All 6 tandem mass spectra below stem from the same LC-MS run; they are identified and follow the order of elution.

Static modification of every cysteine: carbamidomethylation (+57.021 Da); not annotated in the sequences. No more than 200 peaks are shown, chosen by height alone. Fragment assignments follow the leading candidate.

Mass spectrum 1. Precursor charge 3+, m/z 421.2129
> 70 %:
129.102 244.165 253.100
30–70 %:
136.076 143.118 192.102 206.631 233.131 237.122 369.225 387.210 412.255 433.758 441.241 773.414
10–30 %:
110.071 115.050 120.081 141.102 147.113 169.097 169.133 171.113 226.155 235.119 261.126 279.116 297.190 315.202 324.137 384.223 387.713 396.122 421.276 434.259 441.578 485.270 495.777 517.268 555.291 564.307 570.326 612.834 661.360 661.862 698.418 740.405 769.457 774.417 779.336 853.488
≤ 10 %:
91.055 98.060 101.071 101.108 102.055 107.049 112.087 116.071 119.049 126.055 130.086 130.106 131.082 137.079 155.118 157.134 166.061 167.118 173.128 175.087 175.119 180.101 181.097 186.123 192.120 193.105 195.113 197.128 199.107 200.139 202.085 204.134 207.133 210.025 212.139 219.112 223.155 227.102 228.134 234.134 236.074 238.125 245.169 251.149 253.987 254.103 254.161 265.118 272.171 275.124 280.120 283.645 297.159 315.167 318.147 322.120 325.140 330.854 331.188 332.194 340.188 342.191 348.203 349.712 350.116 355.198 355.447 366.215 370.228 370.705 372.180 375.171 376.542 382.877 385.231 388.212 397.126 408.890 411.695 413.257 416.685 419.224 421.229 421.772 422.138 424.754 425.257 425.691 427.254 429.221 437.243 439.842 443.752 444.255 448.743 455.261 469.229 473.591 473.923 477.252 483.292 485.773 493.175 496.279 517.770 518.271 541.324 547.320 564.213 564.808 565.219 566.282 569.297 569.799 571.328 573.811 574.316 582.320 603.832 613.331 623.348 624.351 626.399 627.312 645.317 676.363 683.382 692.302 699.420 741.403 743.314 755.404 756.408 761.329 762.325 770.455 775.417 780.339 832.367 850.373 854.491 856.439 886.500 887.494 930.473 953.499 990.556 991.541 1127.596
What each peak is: 147.113 [y1 +K] | 244.165 [y2 +P] | 315.202 [y3 +A] | 412.255 [y4 +P] | 206.631 [y4 2+] | 483.292 [y5 +A] | 570.326 [y6 +S] | 698.418 [y7 +K] | 349.712 [y7 2+] | 769.457 [y8 +A] | 385.231 [y8 2+] | 433.758 [y9 2+ +P] | 396.122 [b3 +M[Oxidation]PE[Cation:Na]] | 493.175 [b4 +P] | 564.213 [b5 +A] | 692.302 [b6 +K] | 779.336 [b7 +S] | 850.373 [b8 +A] | 425.691 [b8 2+] | 129.102 [y1-H2O] | 130.086 [y1-NH3] | 226.155 [y2-H2O] | 297.190 [y3-H2O] | 424.754 [y9-H2O 2+] | 181.097 [b2-CH4SO] | 761.329 [b7-H2O] | 832.367 [b8-H2O] | 416.685 [b8-H2O 2+] | 384.223 [internal PAKS] | 455.261 [internal PAKSA] | 101.108 [Imm-K] | 130.106 [y1-H2O M+1] | 207.133 [y4 2+ M+1] | 245.169 [y2 M+1] | 397.126 [b3 M+1] | 413.257 [y4 M+1] | 425.257 [y9-H2O 2+ M+1] | 434.259 [y9 2+ M+1] | 565.219 [b5 M+1] | 571.328 [y6 M+1] | 699.420 [y7 M+1] | 762.325 [b7-H2O M+1] | 770.455 [y8 M+1] | 780.339 [b7 M+1]
Top candidate: M[Oxidation]PEPAKSAPAPK with a sodium ion in place of a proton (+21.982 Da) (unlocalised)
Match probability: 90%
Measured neutral mass: 1260.617 Da

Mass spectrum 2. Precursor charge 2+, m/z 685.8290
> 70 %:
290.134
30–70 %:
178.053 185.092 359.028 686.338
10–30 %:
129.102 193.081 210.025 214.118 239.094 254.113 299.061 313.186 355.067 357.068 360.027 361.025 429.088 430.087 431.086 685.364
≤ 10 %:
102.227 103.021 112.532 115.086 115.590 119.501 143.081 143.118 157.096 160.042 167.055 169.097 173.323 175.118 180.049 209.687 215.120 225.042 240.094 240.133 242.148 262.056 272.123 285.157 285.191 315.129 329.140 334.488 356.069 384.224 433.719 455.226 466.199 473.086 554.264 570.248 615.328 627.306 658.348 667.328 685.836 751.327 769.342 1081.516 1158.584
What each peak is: 193.081 [y2 +SS] | 290.134 [y3 +P] | 143.081 [b2 +AA] | 214.118 [b3 +A] | 313.186 [b4 +V] | 384.224 [b5 +A] | 627.306 [b7 +QD] | 1081.516 [b13] | 272.123 [y3-H2O] | 115.086 [a2] | 285.191 [a4] | 240.133 [internal PAA] | 242.148 [internal AAV] | 315.129 [internal AQD] | 455.226 [internal PAASGA] | 215.120 [b3 M+1]
Top candidate: AAAVAQDPAASGAPSS
Match probability: 90%
Explained intensity: 29%
Taxon: Homo sapiens
Measured neutral mass: 1369.643 Da
Order not fixed by the main ion series: Q6-D7, P8-A13

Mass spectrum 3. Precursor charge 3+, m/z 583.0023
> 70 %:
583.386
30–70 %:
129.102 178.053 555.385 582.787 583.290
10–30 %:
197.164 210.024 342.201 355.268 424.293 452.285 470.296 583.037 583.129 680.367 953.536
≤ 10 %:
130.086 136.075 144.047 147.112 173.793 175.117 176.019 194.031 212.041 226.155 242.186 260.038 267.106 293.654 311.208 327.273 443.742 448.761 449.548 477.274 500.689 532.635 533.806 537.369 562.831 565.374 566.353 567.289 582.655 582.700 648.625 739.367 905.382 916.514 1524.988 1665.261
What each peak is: 147.112 [y1 +K] | 448.761 [y8 2+] | 953.536 [y9 +G] | 477.274 [y9 2+] | 533.806 [y10 2+ +L] | 567.289 [b6] | 680.367 [b7 +I] | 129.102 [y1-H2O] | 130.086 [y1-NH3]
Top candidate: STHGLAILGPENPKIAK isolated at M+1
Match probability: 90%
Explained intensity: 15%
Taxon: Homo sapiens
Measured neutral mass: 1745.985 Da (M+1 peak)
Order not fixed by the main ion series: S1-A6, P10-A16

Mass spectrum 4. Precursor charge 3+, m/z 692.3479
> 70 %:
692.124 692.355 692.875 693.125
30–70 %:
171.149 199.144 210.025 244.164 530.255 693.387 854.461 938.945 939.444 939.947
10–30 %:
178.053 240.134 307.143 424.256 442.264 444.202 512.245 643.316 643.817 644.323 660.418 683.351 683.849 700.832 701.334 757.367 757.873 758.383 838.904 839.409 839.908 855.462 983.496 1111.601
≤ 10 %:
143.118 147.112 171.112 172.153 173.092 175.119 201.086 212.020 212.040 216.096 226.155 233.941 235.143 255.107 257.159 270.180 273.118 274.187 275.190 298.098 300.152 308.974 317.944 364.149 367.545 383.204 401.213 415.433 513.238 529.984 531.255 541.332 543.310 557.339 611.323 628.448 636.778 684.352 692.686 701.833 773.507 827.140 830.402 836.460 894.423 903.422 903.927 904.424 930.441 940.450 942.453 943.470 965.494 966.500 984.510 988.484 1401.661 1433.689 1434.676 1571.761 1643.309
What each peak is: 147.112 [y1 +K] | 307.143 [y2 +C] | 444.202 [y3 +H] | 643.316 [y11 2+] | 700.832 [y12 2+ +N[Deamidated]] | 757.367 [y13 2+ +L] | 838.904 [y14 2+ +Y] | 903.422 [y15 2+ +E] | 938.945 [y16 2+ +A] | 988.484 [y17 2+ +V] | 199.144 [b2 +VV] | 270.180 [b3 +A] | 894.423 [y15-H2O 2+] | 171.149 [a2] | 300.152 [internal VAE] | 364.149 [internal AEY] | 172.153 [a2 M+1] | 643.817 [y11 2+ M+1] | 644.323 [y11 2+ M+2] | 701.334 [y12 2+ M+1] | 701.833 [y12 2+ M+2] | 757.873 [y13 2+ M+1] | 839.409 [y14 2+ M+1] | 839.908 [y14 2+ M+2] | 903.927 [y15 2+ M+1] | 904.424 [y15 2+ M+2] | 939.444 [y16 2+ M+1] | 939.947 [y16 2+ M+2] | 940.450 [y16 2+ M+3]
Top candidate: VVAEYLN[Deamidated]GAVREESIHCK
Match probability: 90%
Explained intensity: 35%
Taxon: Homo sapiens
Measured neutral mass: 2074.022 Da
Order not fixed by the main ion series: G8-I15

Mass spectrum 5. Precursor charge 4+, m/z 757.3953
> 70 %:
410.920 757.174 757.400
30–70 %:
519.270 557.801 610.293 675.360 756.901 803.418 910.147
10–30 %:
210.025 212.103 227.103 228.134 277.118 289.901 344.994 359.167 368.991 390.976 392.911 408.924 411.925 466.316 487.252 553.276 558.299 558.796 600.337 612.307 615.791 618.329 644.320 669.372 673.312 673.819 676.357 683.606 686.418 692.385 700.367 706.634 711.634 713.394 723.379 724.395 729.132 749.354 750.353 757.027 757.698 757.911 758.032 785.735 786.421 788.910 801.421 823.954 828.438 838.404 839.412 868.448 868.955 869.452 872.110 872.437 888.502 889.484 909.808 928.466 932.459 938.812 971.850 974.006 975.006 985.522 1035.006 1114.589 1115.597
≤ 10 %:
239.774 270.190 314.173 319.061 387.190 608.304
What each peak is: 519.270 [y4] | 618.329 [y5 +V] | 675.360 [y6 +G] | 803.418 [y7 +Q] | 932.459 [y8 +E] | 270.190 [b2 +IR] | 466.316 [b4 +PV] | 868.448 [b15 2+] | 974.006 [b17 2+ +PN] | 786.421 [b14-NH3 2+] | 676.357 [y6 M+1] | 868.955 [b15 2+ M+1] | 869.452 [b15 2+ M+2]
Top candidate: IRPVPEYQKYGSVAFPNFEQGVACLR isolated at M+1
Match probability: 90%
Explained intensity: 16%
Taxon: Homo sapiens
Measured neutral mass: 3025.552 Da (M+1 peak)
Order not fixed by the main ion series: I1-R2, P3-V4, P5-F15, P16-N17, A23-R26

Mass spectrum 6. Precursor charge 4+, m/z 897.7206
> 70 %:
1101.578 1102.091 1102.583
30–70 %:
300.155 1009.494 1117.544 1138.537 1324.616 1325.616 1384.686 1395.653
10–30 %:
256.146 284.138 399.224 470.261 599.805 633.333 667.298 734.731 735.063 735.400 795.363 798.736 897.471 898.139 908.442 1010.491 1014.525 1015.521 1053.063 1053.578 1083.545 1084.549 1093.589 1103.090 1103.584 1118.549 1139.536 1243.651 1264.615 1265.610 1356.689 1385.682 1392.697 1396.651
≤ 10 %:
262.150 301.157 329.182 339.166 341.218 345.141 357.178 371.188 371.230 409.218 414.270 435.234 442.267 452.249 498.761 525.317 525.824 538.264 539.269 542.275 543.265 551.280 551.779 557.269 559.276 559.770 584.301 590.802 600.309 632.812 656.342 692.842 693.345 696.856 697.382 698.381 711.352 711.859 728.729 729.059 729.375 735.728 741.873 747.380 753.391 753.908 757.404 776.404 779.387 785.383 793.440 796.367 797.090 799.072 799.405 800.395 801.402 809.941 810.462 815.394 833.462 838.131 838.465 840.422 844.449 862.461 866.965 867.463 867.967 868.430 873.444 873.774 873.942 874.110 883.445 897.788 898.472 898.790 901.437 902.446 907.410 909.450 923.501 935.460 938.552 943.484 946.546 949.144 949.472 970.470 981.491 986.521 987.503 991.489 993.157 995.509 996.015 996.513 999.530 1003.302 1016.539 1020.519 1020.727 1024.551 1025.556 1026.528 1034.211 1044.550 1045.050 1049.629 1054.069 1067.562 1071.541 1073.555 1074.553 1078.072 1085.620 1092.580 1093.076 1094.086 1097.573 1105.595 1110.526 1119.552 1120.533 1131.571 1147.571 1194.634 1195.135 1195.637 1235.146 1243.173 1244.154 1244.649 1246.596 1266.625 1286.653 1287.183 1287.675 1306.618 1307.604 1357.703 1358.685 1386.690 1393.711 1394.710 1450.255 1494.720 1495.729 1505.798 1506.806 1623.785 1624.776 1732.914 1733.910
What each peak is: 435.234 [y3 +PYR] | 633.333 [y5 +PT] | 747.380 [y6 +N] | 907.410 [y7 +C] | 1117.544 [y9 +PI] | 559.276 [y9 2+] | 1264.615 [y10 +F] | 632.812 [y10 2+] | 1392.697 [y11 +K] | 696.856 [y11 2+] | 1505.798 [y12 +L] | 753.391 [y12 2+] | 809.941 [y13 2+ +L] | 1732.914 [y14 +N] | 866.965 [y14 2+] | 923.501 [y15 2+ +L] | 1024.551 [y17 2+ +TT] | 1053.063 [y18 2+ +G] | 1101.578 [y19 2+ +P] | 734.731 [y19 3+] | 1194.634 [y20 2+ +W] | 1243.173 [y21 2+ +P] | 1286.653 [y22 2+ +S] | 345.141 [b4] | 800.395 [b8] | 901.437 [b9 +T] | 1014.525 [b10 +I] | 551.280 [b11 2+ +S] | 599.805 [b12 2+ +P] | 1384.686 [b13 +W] | 692.842 [b13 2+] | 1097.573 [b21 2+] | 1235.146 [b23 2+ +KF] | 729.375 [y6-H2O] | 1246.596 [y10-H2O] | 1044.550 [y18-NH3 2+] | 1092.580 [y19-H2O 2+] | 711.352 [b7-H2O] | 996.513 [b10-H2O] | 498.761 [b10-H2O 2+] | 542.275 [b11-H2O 2+] | 590.802 [b12-H2O 2+] | 873.444 [a9] | 986.521 [a10] | 1356.689 [a13] | 300.155 [internal AID] | 329.182 [internal TLN] | 341.218 [internal LNL] | 357.178 [internal PGTT] | 399.224 [internal TISP] | 442.267 [internal TLNL] | 470.261 [internal PGTTL] | 584.301 [internal PGTTLN] | 301.157 [internal AID M+1] | 551.779 [b11 2+ M+1] | 600.309 [b12 2+ M+1] | 693.345 [b13 2+ M+1] | 735.063 [y19 3+ M+1] | 735.400 [y19 3+ M+2] | 801.402 [b8 M+1] | 867.463 [y14 2+ M+1] | 867.967 [y14 2+ M+2] | 902.446 [b9 M+1] | 1015.521 [b10 M+1] | 1045.050 [y18-NH3 2+ M+1] | 1093.076 [y19-H2O 2+ M+1] | 1118.549 [y9 M+1] | 1119.552 [y9 M+2] | 1195.135 [y20 2+ M+1] | 1195.637 [y20 2+ M+2] | 1265.610 [y10 M+1] | 1357.703 [a13 M+1] | 1385.682 [b13 M+1] | 1386.690 [b13 M+2] | 1393.711 [y11 M+1] | 1394.710 [y11 M+2] | 1506.806 [y12 M+1] | 1733.910 [y14 M+1]
Top candidate: GSEAIDRATISPWPGTTLNLLKFPICNPTPYR isolated at M+2
Match probability: 99%
Explained intensity: 41%
Measured neutral mass: 3586.853 Da (M+2 peak)
Order not fixed by the main ion series: G1-A4, I5-A8, P24-I25, P28-T29, P30-R32

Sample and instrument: Organisms in this study: Homo sapiens and Mus musculus. Cleavage enzyme: trypsin. Tandem mass spectra were obtained on Q Exactive.